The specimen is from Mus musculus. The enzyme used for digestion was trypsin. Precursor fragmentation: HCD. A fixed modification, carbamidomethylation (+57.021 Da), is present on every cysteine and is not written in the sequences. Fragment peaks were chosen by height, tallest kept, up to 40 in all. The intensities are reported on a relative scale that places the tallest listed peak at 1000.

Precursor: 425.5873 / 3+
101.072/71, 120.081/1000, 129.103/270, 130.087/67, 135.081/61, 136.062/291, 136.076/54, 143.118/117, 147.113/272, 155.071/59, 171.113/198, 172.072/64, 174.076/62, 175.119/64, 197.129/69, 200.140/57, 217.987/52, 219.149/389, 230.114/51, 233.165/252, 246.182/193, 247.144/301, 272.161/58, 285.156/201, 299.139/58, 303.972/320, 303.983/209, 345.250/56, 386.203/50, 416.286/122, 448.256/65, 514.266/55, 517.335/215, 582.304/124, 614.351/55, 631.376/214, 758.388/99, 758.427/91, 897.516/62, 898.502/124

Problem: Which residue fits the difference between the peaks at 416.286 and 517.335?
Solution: Gap: 101.049 | Match: threonine (T) | Residue mass: 101.048

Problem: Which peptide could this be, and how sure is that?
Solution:
#1 VFIGNLNTAVVK, near certain

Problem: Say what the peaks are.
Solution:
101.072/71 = n/a, 120.081/1000 = imm(F), 129.103/270 = y1-H2O, 130.087/67 = y1-NH3, 135.081/61 = n/a, 136.062/291 = n/a, 136.076/54 = n/a, 143.118/117 = IG-CO internal, 147.113/272 = y1, 155.071/59 = n/a, 171.113/198 = IG internal, 172.072/64 = GN internal, 174.076/62 = n/a, 175.119/64 = n/a, 197.129/69 = n/a, 200.140/57 = n/a, 217.987/52 = n/a, 219.149/389 = a2, 230.114/51 = n/a, 233.165/252 = n/a, 246.182/193 = y2, 247.144/301 = b2, 272.161/58 = TAV internal, 285.156/201 = IGN internal, 299.139/58 = n/a, 303.972/320 = n/a, 303.983/209 = n/a, 345.250/56 = y3, 386.203/50 = NTAV internal, 416.286/122 = y4, 448.256/65 = n/a, 514.266/55 = b5-NH3, 517.335/215 = y5, 582.304/124 = n/a, 614.351/55 = y6-NH3, 631.376/214 = y6, 758.388/99 = n/a, 758.427/91 = b7, 897.516/62 = y9-H2O, 898.502/124 = y9-NH3

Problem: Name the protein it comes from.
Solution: RNA-binding protein Raly (Raly, Q64012), residues 23 to 34.

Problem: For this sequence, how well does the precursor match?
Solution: Referenced to the computed m/z of 425.5871, the error is +0.5 ppm.